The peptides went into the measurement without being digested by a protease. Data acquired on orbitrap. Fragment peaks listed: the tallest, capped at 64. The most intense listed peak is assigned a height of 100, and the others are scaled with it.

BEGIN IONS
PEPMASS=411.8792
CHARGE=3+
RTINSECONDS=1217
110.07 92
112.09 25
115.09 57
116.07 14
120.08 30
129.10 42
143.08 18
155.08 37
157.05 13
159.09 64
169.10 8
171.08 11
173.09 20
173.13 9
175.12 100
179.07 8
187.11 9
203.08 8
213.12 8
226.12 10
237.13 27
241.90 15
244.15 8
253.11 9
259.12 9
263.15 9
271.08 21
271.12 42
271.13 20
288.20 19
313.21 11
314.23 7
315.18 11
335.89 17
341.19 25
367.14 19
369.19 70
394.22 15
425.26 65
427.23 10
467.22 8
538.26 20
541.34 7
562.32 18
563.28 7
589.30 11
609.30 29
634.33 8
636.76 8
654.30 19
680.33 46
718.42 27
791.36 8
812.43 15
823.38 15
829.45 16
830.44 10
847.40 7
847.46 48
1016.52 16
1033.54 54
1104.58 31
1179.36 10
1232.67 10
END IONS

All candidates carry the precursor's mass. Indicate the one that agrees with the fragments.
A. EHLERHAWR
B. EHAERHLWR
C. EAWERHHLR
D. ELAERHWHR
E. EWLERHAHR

C fits best. Matched b and y ions per candidate: 2 for A, 2 for B, 8 for C, 2 for D and 2 for E.

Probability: 0.99
Ions assigned: imm(H) = 110.07 | imm(R-17) = 112.09 | imm(W) = 159.09 | a_2 = 173.09 | y_1 = 175.12 | y_2 = 288.20 | y_3 = 425.26 | y_4 = 562.32 | b_5-18 = 654.30 | y_5 = 718.42 | b_6-18 = 791.36 | y_6-18 = 829.45 | y_6-17 = 830.44 | y_6 = 847.46 | y_7-17 = 1016.52 | y_7 = 1033.54 | y_8 = 1104.58